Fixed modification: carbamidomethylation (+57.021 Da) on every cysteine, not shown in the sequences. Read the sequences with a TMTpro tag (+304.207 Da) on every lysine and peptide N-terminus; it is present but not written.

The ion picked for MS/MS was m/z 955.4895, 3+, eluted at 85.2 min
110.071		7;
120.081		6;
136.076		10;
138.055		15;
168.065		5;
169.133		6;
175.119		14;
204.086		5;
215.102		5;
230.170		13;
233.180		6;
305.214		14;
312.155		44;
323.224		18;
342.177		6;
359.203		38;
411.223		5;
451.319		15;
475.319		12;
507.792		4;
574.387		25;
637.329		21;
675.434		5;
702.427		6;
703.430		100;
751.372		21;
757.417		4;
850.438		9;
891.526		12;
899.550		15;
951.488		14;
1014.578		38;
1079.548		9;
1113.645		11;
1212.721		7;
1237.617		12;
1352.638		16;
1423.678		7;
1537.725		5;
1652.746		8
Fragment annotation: nothing assigned
Ranking: no confident match

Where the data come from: In terms of species, the sample is from Homo sapiens. The peptides come from proteins digested with trypsin. Precursors were fragmented using HCD; instrument: Orbitrap Exploris 480.